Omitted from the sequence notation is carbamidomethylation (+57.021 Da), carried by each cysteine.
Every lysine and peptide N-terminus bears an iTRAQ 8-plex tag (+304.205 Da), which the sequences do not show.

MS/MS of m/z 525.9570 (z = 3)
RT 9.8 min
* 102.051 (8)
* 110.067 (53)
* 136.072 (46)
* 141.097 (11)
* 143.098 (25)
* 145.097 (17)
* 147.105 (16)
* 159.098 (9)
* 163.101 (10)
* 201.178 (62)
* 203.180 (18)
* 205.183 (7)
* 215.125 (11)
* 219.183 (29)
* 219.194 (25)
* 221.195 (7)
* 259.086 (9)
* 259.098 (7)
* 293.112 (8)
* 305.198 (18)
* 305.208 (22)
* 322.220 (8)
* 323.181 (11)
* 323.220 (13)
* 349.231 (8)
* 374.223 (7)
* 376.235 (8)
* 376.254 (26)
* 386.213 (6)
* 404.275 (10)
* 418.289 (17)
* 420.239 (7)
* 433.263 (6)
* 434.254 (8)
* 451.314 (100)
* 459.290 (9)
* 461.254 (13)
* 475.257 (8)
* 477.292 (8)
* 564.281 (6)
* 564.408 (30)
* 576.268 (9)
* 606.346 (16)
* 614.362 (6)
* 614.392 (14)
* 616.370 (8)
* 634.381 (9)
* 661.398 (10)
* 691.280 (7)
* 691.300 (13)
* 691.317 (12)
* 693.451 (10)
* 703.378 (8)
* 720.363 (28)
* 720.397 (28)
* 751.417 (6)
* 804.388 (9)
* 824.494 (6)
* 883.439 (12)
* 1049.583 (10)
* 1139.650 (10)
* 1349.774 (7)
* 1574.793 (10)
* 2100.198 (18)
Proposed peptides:
1) ATENYELK [fairly confident]
Molecular formula: C56[13C]14H114N16[15N]2O22; Monoisotopic mass: 1574.8765 Da; Cleavages seen: 7 of 7; From protein: Acyl-coenzyme A oxidase (Ahy_A03g015158, A0A445DZS7); Protein positions: 179-186; Organism: Arachis hypogaea; Measured neutral mass: 1574.849 Da; Stretches of unproven order: none
Marked peaks: 451.314 = y1, 564.408 = y2, 720.397 = b4, 376.254 = b1, 606.346 = b3, 883.439 = b5, 693.451 = y3, 459.290 = b2-H2O, 477.292 = b2, 420.239 = y4-NH3++

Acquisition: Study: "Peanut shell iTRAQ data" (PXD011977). The sample comes from Arachis hypogaea. Sample conditions: run type: fraction series; material: shell; extract: high-pH reversed-phase peptide fraction; itraq channels: mixed treatment conditions. The digestion used trypsin. For these measurements the instrument was TripleTOF 5600.